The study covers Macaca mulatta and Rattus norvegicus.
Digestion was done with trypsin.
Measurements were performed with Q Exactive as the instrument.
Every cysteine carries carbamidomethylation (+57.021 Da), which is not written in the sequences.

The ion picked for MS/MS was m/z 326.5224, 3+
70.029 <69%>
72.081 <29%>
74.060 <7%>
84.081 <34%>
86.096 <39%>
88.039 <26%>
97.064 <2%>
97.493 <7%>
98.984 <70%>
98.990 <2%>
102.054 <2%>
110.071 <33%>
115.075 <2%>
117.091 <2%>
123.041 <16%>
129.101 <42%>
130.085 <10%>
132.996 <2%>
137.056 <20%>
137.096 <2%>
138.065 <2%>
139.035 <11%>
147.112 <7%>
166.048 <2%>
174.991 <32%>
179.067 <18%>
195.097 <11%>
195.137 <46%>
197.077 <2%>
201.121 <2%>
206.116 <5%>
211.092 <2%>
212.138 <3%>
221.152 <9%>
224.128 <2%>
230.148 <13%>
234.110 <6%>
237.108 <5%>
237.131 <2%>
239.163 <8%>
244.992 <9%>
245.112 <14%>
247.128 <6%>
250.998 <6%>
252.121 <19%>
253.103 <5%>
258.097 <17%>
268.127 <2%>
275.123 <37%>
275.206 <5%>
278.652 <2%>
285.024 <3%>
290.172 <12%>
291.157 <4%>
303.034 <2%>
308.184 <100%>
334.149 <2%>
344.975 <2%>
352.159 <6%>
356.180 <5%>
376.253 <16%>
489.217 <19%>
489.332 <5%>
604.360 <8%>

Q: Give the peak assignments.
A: y1 +K at 147.11; y1++ at 74.06; y2 +K at 275.21; y3 +T at 376.25; y4 +I at 489.33; y5 +D at 604.36; b2 +HH at 275.12; b2++ at 138.07; b4 +VD at 489.22; b4++ at 245.11; y1-H2O at 129.10; y1-NH3 at 130.09; b3-H2O at 356.18; a2 at 247.13; HVD internal at 352.16; immonium V at 72.08; immonium K-NH3 at 84.08; immonium L/I at 86.10; immonium D at 88.04; immonium H at 110.07

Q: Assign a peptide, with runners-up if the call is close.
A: HHVDITKK
Confidence in the match: 0.99

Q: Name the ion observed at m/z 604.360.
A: mz=604.360; ion=y5; description=the last 5 residues (DITKK), charge 1+

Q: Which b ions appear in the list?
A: b2 and b4.